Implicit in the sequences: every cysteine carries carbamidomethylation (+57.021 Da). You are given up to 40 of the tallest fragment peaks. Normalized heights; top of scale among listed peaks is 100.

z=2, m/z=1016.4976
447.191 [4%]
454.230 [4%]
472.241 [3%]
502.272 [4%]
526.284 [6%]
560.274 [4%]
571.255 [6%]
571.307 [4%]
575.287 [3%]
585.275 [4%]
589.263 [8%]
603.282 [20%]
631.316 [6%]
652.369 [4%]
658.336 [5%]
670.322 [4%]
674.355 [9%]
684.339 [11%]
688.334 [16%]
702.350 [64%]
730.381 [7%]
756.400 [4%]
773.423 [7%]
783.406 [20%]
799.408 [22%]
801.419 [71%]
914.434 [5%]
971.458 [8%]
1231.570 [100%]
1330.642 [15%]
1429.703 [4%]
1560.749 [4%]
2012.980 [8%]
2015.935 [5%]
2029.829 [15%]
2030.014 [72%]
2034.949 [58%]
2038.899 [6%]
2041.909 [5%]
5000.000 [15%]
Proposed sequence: AALSEMVVPYGDPAEQQAR
Certainty: 99%
Cleavages seen: 10 of 18; Order not shown by the fragments: A1-E5, P9-Y10, Q16-R19
Identified fragments:
447.191 [4%] internal SEMV
454.230 [4%] b5-H2O
472.241 [3%] b5
502.272 [4%] y4
526.284 [6%] n/a
560.274 [4%] n/a
571.255 [6%] n/a
571.307 [4%] n/a
575.287 [3%] a6
585.275 [4%] b6-H2O
589.263 [8%] n/a
603.282 [20%] b6
631.316 [6%] y5
652.369 [4%] n/a
658.336 [5%] n/a
670.322 [4%] n/a
674.355 [9%] a7
684.339 [11%] b7-H2O
688.334 [16%] n/a
702.350 [64%] b7
730.381 [7%] n/a
756.400 [4%] n/a
773.423 [7%] a8
783.406 [20%] b8-H2O
799.408 [22%] y7
801.419 [71%] b8
914.434 [5%] y8
971.458 [8%] y9
1231.570 [100%] y11
1330.642 [15%] b13
1429.703 [4%] y13
1560.749 [4%] y14
2012.980 [8%] n/a
2015.935 [5%] n/a
2029.829 [15%] n/a
2030.014 [72%] n/a
2034.949 [58%] n/a
2038.899 [6%] n/a
2041.909 [5%] n/a
5000.000 [15%] n/a

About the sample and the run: Organism(s): Adineta vaga. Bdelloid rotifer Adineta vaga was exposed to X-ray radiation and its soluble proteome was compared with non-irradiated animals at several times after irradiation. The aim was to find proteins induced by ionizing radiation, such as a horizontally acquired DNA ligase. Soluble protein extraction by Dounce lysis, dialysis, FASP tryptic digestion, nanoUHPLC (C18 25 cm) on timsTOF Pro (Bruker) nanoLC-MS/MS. The proteins were cleaved with trypsin. Mass spectrometer: timsTOF Pro.